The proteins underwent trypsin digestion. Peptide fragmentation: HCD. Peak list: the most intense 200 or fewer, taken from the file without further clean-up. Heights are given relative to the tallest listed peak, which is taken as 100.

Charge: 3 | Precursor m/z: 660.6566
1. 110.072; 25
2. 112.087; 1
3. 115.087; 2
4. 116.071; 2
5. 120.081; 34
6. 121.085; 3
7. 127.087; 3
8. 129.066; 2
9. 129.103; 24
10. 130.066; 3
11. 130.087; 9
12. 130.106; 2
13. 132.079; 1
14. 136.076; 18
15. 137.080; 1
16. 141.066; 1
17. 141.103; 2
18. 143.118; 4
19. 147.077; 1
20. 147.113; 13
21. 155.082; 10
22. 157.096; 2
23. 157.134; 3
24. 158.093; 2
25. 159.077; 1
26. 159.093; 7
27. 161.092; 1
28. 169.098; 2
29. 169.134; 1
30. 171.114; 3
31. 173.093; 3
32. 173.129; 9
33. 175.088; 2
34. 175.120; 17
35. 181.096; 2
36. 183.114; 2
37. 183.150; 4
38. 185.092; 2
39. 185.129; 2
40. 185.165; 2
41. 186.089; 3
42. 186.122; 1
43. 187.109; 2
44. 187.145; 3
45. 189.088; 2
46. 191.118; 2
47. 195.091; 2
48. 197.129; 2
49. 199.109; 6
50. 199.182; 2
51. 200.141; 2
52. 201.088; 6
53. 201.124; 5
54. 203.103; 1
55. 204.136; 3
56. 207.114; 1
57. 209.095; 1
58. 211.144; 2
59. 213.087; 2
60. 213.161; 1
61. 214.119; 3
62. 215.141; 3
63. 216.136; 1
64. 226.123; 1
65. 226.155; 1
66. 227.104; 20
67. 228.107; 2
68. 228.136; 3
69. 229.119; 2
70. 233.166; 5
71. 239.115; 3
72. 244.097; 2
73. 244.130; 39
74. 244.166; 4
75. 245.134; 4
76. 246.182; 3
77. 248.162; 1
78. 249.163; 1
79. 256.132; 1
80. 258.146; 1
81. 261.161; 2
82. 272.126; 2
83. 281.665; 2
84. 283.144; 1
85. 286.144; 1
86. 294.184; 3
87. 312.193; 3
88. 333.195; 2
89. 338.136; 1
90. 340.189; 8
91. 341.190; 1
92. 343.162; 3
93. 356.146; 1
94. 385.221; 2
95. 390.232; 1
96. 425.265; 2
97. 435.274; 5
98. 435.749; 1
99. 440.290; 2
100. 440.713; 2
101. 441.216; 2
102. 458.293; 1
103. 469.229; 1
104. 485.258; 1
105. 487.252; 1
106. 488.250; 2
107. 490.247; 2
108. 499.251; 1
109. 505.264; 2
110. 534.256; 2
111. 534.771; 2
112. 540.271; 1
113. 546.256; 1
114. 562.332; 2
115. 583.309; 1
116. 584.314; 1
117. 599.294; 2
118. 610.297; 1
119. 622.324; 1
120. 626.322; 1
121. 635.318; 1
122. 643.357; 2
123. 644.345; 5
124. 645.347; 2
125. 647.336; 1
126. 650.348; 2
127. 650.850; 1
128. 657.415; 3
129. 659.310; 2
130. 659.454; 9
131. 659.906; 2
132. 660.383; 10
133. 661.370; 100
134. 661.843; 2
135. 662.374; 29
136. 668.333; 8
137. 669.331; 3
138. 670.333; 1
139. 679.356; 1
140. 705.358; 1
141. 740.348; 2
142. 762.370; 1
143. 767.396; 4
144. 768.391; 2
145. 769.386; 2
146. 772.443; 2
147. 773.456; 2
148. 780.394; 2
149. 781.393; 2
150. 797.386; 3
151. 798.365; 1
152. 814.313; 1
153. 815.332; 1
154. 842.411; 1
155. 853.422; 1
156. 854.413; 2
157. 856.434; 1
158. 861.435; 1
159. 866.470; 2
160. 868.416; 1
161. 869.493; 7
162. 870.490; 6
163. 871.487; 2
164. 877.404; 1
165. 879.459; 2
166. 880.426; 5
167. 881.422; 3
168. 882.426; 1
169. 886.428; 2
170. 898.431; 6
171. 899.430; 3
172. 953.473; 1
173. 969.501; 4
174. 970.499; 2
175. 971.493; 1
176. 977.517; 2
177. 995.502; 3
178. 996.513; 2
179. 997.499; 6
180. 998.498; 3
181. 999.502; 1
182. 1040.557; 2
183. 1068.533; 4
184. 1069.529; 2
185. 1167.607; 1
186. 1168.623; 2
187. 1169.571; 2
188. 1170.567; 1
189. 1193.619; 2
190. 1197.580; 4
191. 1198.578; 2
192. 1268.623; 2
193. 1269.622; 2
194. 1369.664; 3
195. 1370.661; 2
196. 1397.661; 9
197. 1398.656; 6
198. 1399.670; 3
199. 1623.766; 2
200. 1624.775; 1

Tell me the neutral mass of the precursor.
That works out to 1978.948 Da: (m/z − 1.00728) × 3.

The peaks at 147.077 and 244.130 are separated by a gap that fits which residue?
Between the peaks lies a gap of 97.053, matching proline (P), for which the residue mass is 97.053.

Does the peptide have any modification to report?
No, none to report.

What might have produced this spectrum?
LDRPADETVAEAEPEIPGA
Assignment confidence: near certain

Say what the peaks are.
imm(R-NH3) 112.087, y2-H2O 129.066, y2 147.077, a2 201.124, b2 229.119, y3 244.130, y3 iso1 245.134, internal AEA 272.126, internal EPE-H2O 338.136, internal PEI 340.189, internal PEI iso1 341.190, internal EPE 356.146, b3 385.221, b8-H2O++ 440.713, b8-H2O++ iso1 441.216, internal EPEI 469.229, b9-H2O++ 490.247, b9++ 499.251, b10++ 534.771, y6 583.309, b11++ 599.294, b6 668.333, b6 iso1 669.331, b6 iso2 670.333, a7 769.386, b7 797.386, b8-H2O 880.426, b8 898.431, b8 iso1 899.430, a9 969.501, a9 iso1 970.499, b9 997.499, b9 iso1 998.498, b9 iso2 999.502, b10 1068.533, b10 iso1 1069.529, b11 1197.580, b11 iso1 1198.578, b12 1268.623, b12 iso1 1269.622, a13 1369.664, a13 iso1 1370.661, b13 1397.661, b13 iso1 1398.656, b13 iso2 1399.670, b15 1623.766, b15 iso1 1624.775

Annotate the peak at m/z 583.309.
At m/z 583.309 the ion is y6, which denotes the last 6 residues (PEIPGA), charge 1+.

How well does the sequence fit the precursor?
The calculated m/z equals 660.6567; accordingly, the error equals -0.2 ppm.

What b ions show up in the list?
b2, b3, b6, b7, b8, b9, b10, b11, b12, b13 and b15.